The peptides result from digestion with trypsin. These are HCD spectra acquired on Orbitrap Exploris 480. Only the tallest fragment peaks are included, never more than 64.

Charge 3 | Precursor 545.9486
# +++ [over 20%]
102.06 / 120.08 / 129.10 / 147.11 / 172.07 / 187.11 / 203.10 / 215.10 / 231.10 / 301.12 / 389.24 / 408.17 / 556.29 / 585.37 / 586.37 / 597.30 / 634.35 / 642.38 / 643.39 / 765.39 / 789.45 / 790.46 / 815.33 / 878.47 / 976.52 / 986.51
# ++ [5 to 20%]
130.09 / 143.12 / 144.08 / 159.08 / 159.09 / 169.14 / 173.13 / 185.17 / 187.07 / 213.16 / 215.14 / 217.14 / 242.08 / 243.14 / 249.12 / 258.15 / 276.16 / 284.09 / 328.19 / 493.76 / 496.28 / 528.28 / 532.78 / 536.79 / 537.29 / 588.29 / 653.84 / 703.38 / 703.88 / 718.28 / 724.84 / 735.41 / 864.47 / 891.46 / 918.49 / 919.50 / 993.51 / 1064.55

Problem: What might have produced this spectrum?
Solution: TEVLEAEEGFAKGQK
Certainty: very high

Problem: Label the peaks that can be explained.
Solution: imm(E) 102.06, imm(F) 120.08, y1-H2O 129.10, y1-NH3 130.09, y1 147.11, a2 203.10, b2 231.10, y2-NH3 258.15, y10++ 532.78, y11-H2O++ 588.29, y11++ 597.30, y12++ 653.84, y13++ 703.38, y13++ iso1 703.88, y7 735.41, y8 864.47, y9 993.51, y10 1064.55
Likely also present: NGEFGPVIEK (2+), giving b2 172.07, y2 276.16, b3 301.12, y3 389.24, y6 642.38, y7 789.45